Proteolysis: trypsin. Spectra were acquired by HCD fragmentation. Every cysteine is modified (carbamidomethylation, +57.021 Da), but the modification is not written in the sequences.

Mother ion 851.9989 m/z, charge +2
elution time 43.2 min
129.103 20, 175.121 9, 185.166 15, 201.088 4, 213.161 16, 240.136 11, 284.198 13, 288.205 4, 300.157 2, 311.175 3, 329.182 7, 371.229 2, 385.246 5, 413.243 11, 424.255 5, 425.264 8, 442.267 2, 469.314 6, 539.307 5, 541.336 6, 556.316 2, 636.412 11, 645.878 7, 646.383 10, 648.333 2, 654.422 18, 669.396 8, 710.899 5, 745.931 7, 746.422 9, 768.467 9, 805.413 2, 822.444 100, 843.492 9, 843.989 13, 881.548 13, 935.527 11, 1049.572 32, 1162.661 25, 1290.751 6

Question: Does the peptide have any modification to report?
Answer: Nope.

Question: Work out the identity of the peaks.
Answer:
ion	m/z
y6	822.444
y8	1049.572
y9	1162.661
b6	654.422
b2	213.161
a2	185.166
parent-17^2+ isotope	843.989
b3	284.198
b8	881.548
b4	413.243
y7	935.527
b6-18	636.412
y10^2+ isotope	646.383
b7	768.467
parent-17^2+	843.492
y1	175.121
y3	425.264
y10^2+	645.878
internal-AEK	329.182
b5	541.336
y10	1290.751
internal-KLNI	469.314
a4	385.246
y4	539.307
internal-AE	201.088
y2	288.205
internal-AEK-18	311.175
y6-17	805.413
internal-EKL	371.229
internal-AEKL	442.267
internal-PWNHI	648.333
internal-VAE	300.157

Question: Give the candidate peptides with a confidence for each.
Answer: LVAEKLNIPWNHIR - firm, 99%

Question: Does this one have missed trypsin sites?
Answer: The count is 1, after K5.